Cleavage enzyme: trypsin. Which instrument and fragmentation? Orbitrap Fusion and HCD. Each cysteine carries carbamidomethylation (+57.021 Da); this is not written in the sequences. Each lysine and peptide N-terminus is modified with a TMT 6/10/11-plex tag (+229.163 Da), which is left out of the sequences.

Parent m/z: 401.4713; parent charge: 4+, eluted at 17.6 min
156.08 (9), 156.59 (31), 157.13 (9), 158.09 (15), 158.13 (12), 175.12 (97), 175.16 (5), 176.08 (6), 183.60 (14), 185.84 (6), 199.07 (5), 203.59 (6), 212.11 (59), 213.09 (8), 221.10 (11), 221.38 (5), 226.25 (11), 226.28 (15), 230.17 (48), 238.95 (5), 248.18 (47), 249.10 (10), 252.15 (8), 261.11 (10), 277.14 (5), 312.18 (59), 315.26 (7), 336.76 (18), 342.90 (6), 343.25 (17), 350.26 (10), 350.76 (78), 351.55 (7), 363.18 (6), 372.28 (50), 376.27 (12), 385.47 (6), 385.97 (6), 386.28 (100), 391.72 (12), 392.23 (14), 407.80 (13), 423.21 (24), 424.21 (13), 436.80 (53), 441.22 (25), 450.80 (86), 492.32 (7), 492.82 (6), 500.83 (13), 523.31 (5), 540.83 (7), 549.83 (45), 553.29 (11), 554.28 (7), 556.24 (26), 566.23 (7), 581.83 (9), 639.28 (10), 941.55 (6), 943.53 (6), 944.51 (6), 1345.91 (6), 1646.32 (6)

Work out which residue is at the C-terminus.
R, that is, arginine.

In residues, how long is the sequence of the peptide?
Length: 9 residues.

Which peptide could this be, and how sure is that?
LKAEM[Oxidation]DEHR
Probability: 0.99

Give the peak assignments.
156.59 (y2++), 158.09 (y1-NH3+), 175.12 (y1+), 212.11 (y3-H2O++), 230.17 (cleaved tag), 312.18 (y2+), 315.26 (a1+), 343.25 (b1+), 350.76 (b2++), 385.47 (prec-CH4SO++++), 386.28 (b3++), 423.21 (y3-H2O+), 441.22 (y3+), 450.80 (b4++), 556.24 (y4+), 581.83 (b6++), 639.28 (y5-CH4SO+)

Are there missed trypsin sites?
1, C-terminal to K2.

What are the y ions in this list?
y1, y2, y3 and y4.